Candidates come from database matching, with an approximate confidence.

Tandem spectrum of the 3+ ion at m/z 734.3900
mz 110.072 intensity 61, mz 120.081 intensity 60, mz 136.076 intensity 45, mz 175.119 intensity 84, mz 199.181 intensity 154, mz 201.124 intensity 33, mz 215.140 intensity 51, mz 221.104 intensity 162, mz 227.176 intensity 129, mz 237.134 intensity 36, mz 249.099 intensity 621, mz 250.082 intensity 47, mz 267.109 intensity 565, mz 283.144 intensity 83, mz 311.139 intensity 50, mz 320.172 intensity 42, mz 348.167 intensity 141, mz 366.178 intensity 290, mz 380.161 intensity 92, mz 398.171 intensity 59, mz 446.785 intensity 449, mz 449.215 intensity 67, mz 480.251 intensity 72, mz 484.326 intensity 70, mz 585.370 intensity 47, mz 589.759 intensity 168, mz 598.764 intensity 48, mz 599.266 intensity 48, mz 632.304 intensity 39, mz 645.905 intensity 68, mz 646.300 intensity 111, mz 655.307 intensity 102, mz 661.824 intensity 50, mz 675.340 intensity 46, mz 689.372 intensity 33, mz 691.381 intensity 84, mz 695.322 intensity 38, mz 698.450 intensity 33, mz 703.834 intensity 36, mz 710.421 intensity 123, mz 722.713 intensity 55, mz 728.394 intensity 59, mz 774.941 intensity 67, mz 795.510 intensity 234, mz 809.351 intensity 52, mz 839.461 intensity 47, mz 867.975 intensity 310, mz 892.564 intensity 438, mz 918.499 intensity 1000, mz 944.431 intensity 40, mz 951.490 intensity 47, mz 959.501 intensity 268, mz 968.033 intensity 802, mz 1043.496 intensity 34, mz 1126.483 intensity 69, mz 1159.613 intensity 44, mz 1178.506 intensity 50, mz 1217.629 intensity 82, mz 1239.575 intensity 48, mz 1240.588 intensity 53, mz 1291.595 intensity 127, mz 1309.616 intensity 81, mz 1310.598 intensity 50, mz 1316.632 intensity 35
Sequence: EHVTGEEERELPPLTPVLR
Assignment confidence: confident, 99%
Theoretical neutral mass: 2200.1488 Da
Intensity explained: 76%
Protein's organism: Homo sapiens
Measured neutral mass: 2200.148 Da
Order taken from the database: R9-E10, P13-L14, P16-L18
Peaks accounted for:
110.07	immonium H
175.12	y1
201.12	int. VT
215.14	int. LT
237.13	int. HV
249.10	b2-18
267.11	b2
348.17	b3-18
366.18	b3
446.79	y8(2+)
449.22	b4-18
484.33	y4
585.37	y5
589.76	b10-18(2+)
598.76	b10(2+)
599.27	b10(2+) M+1
645.91	y11(2+)
646.30	b11-18(2+)
655.31	b11(2+)
691.38	y18(3+)
695.32	b12-17(2+)
703.83	b12(2+)
710.42	y12(2+)
728.39	p-18(3+)
774.94	y13(2+)
795.51	y7
839.46	y14(2+)
867.98	y15(2+)
892.56	y8
918.50	y16(2+)
968.03	y17(2+)
1178.51	b10-18
1291.60	b11-18
1309.62	b11

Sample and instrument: Sample from Homo sapiens. Ions fragmented via HCD.